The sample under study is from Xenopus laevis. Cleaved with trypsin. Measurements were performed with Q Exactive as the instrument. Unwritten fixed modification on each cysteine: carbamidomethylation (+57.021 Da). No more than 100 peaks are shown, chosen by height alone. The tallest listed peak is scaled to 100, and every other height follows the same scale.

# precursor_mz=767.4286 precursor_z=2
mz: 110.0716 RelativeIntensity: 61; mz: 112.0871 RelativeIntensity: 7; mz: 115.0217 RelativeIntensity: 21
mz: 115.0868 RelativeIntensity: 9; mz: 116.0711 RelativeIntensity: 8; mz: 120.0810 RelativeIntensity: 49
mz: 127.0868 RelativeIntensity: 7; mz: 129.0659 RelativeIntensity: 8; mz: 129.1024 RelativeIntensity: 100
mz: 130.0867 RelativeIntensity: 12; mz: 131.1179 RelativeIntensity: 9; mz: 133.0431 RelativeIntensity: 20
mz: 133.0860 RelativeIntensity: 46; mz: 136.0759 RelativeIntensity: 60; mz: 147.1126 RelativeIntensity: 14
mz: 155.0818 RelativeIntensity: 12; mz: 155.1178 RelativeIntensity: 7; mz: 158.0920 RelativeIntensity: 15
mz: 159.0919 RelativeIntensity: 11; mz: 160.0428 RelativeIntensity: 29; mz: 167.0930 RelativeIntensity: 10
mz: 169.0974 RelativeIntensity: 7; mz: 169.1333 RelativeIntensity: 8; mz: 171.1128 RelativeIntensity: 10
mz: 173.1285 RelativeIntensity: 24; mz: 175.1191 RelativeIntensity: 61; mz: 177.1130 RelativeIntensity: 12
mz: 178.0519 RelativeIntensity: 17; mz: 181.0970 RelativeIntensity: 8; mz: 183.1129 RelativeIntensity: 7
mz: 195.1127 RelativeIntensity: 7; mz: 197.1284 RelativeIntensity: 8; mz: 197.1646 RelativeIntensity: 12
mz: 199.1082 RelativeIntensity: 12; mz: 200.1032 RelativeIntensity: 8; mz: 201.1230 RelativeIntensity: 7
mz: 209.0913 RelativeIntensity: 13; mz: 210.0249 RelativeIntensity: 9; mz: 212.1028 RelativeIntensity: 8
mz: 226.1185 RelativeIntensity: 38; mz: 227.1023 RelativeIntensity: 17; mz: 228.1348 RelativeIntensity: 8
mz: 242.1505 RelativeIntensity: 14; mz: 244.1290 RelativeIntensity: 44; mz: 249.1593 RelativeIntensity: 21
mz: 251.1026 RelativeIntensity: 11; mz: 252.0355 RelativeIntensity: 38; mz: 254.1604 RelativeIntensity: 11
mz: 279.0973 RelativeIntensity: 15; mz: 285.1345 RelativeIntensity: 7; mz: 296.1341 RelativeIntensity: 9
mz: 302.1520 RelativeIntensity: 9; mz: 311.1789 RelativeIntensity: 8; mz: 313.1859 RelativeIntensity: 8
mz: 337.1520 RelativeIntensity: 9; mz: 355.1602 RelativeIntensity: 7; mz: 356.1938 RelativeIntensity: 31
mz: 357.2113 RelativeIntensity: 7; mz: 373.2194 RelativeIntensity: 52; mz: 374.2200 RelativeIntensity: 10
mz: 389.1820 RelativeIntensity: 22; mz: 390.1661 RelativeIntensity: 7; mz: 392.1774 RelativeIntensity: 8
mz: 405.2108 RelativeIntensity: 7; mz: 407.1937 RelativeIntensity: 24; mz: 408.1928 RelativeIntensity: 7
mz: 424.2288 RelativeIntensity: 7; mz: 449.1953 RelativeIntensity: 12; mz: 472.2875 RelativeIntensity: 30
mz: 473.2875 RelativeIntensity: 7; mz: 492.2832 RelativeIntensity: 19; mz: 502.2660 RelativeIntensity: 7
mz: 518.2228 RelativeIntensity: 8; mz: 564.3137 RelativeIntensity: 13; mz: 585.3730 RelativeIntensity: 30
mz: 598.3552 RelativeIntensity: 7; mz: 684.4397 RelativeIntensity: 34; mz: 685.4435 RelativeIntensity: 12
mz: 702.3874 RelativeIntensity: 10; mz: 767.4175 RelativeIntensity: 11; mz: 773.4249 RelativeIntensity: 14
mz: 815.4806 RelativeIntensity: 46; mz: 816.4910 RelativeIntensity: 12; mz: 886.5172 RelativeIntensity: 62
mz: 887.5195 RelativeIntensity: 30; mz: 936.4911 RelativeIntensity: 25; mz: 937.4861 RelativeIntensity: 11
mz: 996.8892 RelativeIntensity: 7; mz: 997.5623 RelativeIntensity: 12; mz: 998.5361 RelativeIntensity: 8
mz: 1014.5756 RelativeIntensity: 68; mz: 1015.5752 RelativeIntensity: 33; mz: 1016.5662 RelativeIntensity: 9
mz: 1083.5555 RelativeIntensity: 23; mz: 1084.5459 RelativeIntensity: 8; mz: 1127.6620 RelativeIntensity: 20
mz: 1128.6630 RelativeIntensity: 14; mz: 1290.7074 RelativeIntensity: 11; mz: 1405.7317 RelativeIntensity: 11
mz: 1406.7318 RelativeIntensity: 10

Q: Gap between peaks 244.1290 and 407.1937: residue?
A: For a gap of 163.0647, the match is tyrosine (Y), with residue mass 163.0633.

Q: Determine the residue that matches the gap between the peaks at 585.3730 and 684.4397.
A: For a gap of 99.0667, the match is valine (V), with residue mass 99.0684.

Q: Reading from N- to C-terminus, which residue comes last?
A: That is arginine (R).

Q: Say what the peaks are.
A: {"175.12": "y1 +R", "373.22": "y3 +PT", "472.29": "y4 +V", "585.37": "y5 +I", "684.44": "y6 +V", "815.48": "y7 +M", "886.52": "y8 +A", "1014.58": "y9 +Q", "1127.66": "y10 +I", "244.13": "b2 +KD", "407.19": "b3 +Y", "158.09": "y1-NH3", "356.19": "y3-NH3", "226.12": "b2-H2O", "227.10": "b2-NH3", "389.18": "b3-H2O", "390.17": "b3-NH3", "502.27": "b4-H2O", "169.13": "internal VP-CO", "171.11": "internal PT-CO", "181.10": "internal PT-H2O", "197.13": "internal VP", "199.11": "internal PT", "200.10": "internal QA", "242.15": "internal IQ", "251.10": "internal DY-CO", "279.10": "internal DY", "302.15": "internal AMV", "313.19": "internal IQA", "405.21": "internal YIQ", "112.09": "immonium R-NH3", "136.08": "immonium Y", "374.22": "y3 isotope", "408.19": "b3 isotope", "473.29": "y4 isotope", "685.44": "y6 isotope", "816.49": "y7 isotope", "887.52": "y8 isotope", "1015.58": "y9 isotope", "1128.66": "y10 isotope"}

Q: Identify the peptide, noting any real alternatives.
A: KDYIQAMVIVPTR (confidence 0.99)

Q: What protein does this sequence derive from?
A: RNA helicase (ddx6.S, A0A310UBP8), residues 161 to 173.